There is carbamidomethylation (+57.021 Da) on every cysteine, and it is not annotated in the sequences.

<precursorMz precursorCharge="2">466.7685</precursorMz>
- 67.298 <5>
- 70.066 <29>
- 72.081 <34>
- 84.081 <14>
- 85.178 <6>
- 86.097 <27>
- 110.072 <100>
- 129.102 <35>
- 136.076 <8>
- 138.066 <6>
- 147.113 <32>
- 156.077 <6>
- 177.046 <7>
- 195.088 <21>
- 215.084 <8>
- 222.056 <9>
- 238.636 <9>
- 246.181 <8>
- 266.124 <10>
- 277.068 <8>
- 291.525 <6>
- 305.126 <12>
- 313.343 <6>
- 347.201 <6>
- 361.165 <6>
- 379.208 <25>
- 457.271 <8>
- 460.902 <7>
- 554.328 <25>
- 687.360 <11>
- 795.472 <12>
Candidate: HGALPPNVK (0.99)
Mods: none | Formula: C42H69N13O11 | Calculated mass: 931.5240 Da | Precursor error: -1.6 ppm | Matched intensity: 78% | Bonds covered: 7 of 8 | From protein: Neurochondrin-like protein (PSYICH_LOCUS10951, A0A9P0GHT7) | Neutral mass: 931.522 Da
Identified fragments:
147.113	y1
246.181	y2
554.328	y5
795.472	y8
195.088	b2
266.124	b3
379.208	b4
238.636	b5(2+)
687.360	b7
129.102	y1-H2O
70.066	imm. P
72.081	imm. V
84.081	imm. K-NH3
86.097	imm. L/I
110.072	imm. H

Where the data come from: Sample species: Psylliodes chrysocephalus. The sample: material: whole body, adult females (pool of 4). Digestion: trypsin. Spectra were recorded on Q Exactive using HCD fragmentation.